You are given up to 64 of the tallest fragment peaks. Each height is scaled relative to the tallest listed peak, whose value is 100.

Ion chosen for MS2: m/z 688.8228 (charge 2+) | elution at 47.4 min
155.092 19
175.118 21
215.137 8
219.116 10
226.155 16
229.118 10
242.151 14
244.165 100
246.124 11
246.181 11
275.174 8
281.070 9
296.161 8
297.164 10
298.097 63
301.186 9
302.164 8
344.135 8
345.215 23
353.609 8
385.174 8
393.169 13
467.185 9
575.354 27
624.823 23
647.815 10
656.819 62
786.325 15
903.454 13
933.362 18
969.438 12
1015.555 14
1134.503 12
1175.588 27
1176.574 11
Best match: HC(cam)IEM(ox)VM(ox)VTPK
Confidence in the match: 99%
Lower-ranked matches: -
Mods: carbamidomethylation on C2, oxidation on M5 and oxidation on M7
Formula: C57H97N15O18S3
Calculated mass: 1375.6298 Da
Mass error: +0.9 ppm
Intensity explained: 54%
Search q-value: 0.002
From protein: Ferredoxin oxidoreductase 2 subunit ForD (forD2, O67232)
Measured neutral mass: 1375.631 Da
Residues the ladder does not order: H1-C2, I3-M5, P10-K11
Marked peaks: y2-H2O at 226.16, y2 at 244.17, y5++ at 296.16, b2 at 298.10, b5++ at 344.14, y3 at 345.22, b3-H2O at 393.17, b7++ at 467.19, precursor-CH4SO++ at 656.82, b6 at 786.33, b7 at 933.36, y9-CH4SO at 1015.56

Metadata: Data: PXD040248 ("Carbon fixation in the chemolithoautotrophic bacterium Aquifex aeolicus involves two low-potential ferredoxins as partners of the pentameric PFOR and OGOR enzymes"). Source organism: Aquifex aeolicus. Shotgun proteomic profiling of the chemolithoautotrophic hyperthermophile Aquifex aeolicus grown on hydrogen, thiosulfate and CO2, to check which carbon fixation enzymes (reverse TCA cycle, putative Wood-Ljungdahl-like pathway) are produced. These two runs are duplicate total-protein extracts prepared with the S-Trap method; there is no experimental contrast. Sample conditions: strain: VF5; material: cells; medium: SME mineral medium with thiosulfate under H2/CO2; time: late exponential phase; extract: total protein extract (5% SDS), S-Trap digestion. The proteins underwent trypsin digestion. Acquisition: HCD on Q Exactive.